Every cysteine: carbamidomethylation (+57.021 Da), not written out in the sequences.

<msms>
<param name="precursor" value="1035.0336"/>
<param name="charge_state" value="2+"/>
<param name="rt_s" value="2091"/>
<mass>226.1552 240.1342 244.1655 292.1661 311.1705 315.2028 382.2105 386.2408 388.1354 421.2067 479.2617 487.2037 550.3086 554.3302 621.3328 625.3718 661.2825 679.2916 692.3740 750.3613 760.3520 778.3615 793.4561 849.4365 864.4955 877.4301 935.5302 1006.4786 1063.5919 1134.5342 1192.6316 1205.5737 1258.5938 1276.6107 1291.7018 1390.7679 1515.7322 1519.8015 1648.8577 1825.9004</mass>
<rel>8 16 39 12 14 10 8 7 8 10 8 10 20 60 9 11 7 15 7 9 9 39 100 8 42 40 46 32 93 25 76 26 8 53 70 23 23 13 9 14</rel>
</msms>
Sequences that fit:
#1 YKEEEVVEGAAAPAAPAAAPK: 99%
Mods: none | Elemental formula: C92H145N23O31 | Mass error: +2.4 ppm | Explained intensity: 95% | Backbone bonds with an ion: 15 of 20 | Protein match: leucine--tRNA ligase (SMACR_08166, A0A8S8ZKG9) | Residues: 149-169 | Taxon: Sordaria macrospora | Measured neutral mass: 2068.053 Da | Stretches of unproven order: Y1-K2, G9-A10, P13-A14, P16-A17, P20-K21
Ion assignments: 226.16 [y2-H2O+] | 240.13 [internal-AAP] | 244.17 [y2+] | 292.17 [b2+] | 311.17 [internal-AAAP] | 315.20 [y3+] | 386.24 [y4+] | 388.14 [internal-EEE] | 421.21 [b3+] | 479.26 [internal-PAAPAA] | 487.20 [internal-EEEV] | 554.33 [y6+] | 625.37 [y7+] | 661.28 [b5-H2O+] | 679.29 [b5+] | 760.35 [b6-H2O+] | 778.36 [b6+] | 793.46 [y9+] | 849.44 [a7+] | 864.50 [y10+] | 877.43 [b7+] | 935.53 [y11+] | 1006.48 [b8+] | 1063.59 [y13+] | 1134.53 [b10+] | 1192.63 [y14+] | 1205.57 [b11+] | 1258.59 [b12-H2O+] | 1276.61 [b12+] | 1291.70 [y15+] | 1390.77 [y16+] | 1515.73 [b15+] | 1519.80 [y17+] | 1648.86 [y18+] | 1825.90 [b19+]

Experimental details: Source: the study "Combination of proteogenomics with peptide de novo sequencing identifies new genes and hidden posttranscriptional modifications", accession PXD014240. The sample was sourced from Sordaria macrospora. Sample conditions: strain: R19027 (wild type); genotype: wild type; genome: PRJNA391581; material: mycelium; time: 7 days; medium: BMM liquid medium; method: trypsin digestion, pH 8. Proteins were subjected to digestion with trypsin.